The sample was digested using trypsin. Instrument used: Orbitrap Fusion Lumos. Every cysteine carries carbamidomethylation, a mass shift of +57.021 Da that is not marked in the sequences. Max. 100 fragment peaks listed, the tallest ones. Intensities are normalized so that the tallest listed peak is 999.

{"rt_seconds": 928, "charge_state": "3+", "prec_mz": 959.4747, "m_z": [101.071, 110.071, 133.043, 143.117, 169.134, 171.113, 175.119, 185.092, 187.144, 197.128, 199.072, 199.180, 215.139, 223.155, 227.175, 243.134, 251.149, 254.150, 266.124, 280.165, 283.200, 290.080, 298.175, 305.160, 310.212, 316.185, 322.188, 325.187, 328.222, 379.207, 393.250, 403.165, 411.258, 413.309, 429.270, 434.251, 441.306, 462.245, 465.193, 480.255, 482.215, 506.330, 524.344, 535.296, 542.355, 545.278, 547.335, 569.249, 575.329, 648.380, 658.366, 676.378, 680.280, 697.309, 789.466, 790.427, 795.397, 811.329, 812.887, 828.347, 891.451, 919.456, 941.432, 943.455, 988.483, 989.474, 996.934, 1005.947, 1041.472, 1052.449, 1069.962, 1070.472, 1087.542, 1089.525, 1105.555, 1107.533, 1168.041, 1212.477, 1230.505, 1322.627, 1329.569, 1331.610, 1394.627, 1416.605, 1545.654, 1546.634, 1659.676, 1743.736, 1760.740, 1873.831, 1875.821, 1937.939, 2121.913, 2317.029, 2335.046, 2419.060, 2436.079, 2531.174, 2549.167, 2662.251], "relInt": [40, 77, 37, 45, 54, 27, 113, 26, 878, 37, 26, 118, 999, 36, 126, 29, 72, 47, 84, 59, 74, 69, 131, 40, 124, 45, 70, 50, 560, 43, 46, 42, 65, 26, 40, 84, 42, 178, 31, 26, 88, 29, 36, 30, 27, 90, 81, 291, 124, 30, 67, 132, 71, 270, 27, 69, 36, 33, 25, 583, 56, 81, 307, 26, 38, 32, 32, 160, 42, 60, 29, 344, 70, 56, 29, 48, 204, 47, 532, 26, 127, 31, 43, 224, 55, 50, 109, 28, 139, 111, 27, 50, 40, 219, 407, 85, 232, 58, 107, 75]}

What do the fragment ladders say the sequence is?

The precursor, m/z 959.4747 with charge state 3+, has neutral mass 2875.402 Da.

The y ions, taken from the C-terminus, build up from water plus a proton (19.018):
y1 175.119: +156.101 = R
y2 322.188: +147.069 = F
y3 482.215: +160.027 = C(+57.02)
y4 569.249: +87.034 = S
y5 697.309: +128.060 = Q
y6 828.347: +131.038 = M
y7 941.432: +113.085 = L/I
y8 1070.472: +129.040 = E
y9 1230.505: +160.033 = C(+57.02)
y10 1329.569: +99.064 = V
y11 1416.605: +87.036 = S
y12 1545.654: +129.049 = E
y14 1760.740: +215.086 = a gap that may be N + T, or Q + S (this step gives no order)
y15 1873.831: +113.091 = L/I
Mass difference, last y ion to MH+: 1002.58 = a stretch of undetermined residues

b-ion series, N-terminus onward, starting at 1.007 (a proton):
b2 215.139: +214.132 = a gap that may be L/I + T (this step gives no order)
b3 328.222: +113.083 = L/I
b4 441.306: +113.084 = L/I
b5 542.355: +101.049 = T

Given the precursor mass, the b ion at 542.355 and the y ion at 1873.831 break bonds that are 461.23 apart: a stretch of undetermined residues

Putting the steps together: [gap 214.132]LLT[gap 461.23]L[gap 215.086]ESVCELMQSCFR. This is not a full sequence. L = Leu or Ile.

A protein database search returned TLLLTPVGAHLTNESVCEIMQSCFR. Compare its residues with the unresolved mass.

214.132 Da is TL, whose residues add up to 214.132.
461.23 Da is PVGAH, whose residues add up to 461.239.
215.086 Da is TN, whose residues add up to 215.091.
Peptide mass: 2875.403 Da (calculated).

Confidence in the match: very high
Fragment assignments: 175.119: y1, 322.188: y2, 482.215: y3, 569.249: y4, 697.309: y5, 828.347: y6, 941.432: y7, 1070.472: y8, 1230.505: y9, 1329.569: y10, 1416.605: y11, 1545.654: y12, 1659.676: y13, 1760.740: y14, 1873.831: y15, 1005.947: y16++, 1041.472: y17++, 1069.962: y18++, 2335.046: y20, 1168.041: y20++, 2436.079: y21, 2549.167: y22, 2662.251: y23, 215.139: b2, 328.222: b3, 441.306: b4, 542.355: b5, 305.160: y2-NH3, 465.193: y3-NH3, 680.280: y5-NH3, 811.329: y6-NH3, 1052.449: y8-H2O, 1212.477: y9-H2O, 1743.736: y14-NH3, 996.934: y16-H2O++, 2121.913: y18-NH3, 2317.029: y20-H2O, 2419.060: y21-NH3, 2531.174: y22-H2O, 1322.627: y23-H2O++, 197.128: b2-H2O, 310.212: b3-H2O, 524.344: b5-H2O, 187.144: a2, 413.309: a4, 199.180: internal LL-CO, 223.155: internal HL-CO, 227.175: internal LL, 243.134: internal EI, 251.149: internal HL, 254.150: internal PVG, 266.124: internal GAH, 280.165: internal TPV-H2O, 290.080: internal CE, 298.175: internal TPV, 325.187: internal PVGA, 379.207: internal GAHL, 403.165: internal CEI, 411.258: internal LTPV, 462.245: internal PVGAH, 575.329: internal PVGAHL, 101.071: Imm-Q, 110.071: Imm-H, 133.043: Imm-C(cam)